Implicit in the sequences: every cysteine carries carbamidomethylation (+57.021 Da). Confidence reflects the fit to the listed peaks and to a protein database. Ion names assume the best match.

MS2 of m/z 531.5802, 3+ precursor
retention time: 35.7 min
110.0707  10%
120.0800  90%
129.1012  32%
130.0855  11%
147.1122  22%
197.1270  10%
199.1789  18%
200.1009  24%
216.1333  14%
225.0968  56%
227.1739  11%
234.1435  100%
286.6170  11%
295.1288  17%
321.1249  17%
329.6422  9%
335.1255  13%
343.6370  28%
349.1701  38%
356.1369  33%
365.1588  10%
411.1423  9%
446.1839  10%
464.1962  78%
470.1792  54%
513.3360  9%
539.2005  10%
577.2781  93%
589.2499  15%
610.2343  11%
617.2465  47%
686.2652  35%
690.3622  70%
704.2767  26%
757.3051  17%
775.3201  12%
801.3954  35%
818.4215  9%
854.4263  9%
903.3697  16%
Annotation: y1 +K (147.11), y2 +S (234.14), y3 +D (349.17), y4 +D (464.20), y5 +I (577.28), y6 +L (690.36), y7 +Q (818.42), b2 +SH (225.10), b3 +M (356.14), b4 +N (470.18), b5 +F (617.25), b6 +S (704.28), b7 +A (775.32), b8 +Q (903.37), y1-H2O (129.10), y1-NH3 (130.09), y2-H2O (216.13), y4-H2O (446.18), y7-NH3 (801.40), b6-H2O (686.27), b6-H2O++ (343.64), b7-H2O (757.31), a5 (589.25), internal LI-CO (199.18), internal AQ (200.10), internal LI (227.17), immonium H (110.07), immonium F (120.08)
Candidates:
- SHMNFSAQLIDDSK, near certain, 99%
Modified residues: none; Elemental formula: C67H105N19O24S; Precursor error: -7.1 ppm; Explained intensity: 88%; Backbone bonds with an ion: 12 of 13; Residues whose order the peaks leave open: S1-H2

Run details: Peptides were generated by digestion with trypsin. The instrument was Orbitrap Exploris 480, and the fragmentation method was HCD.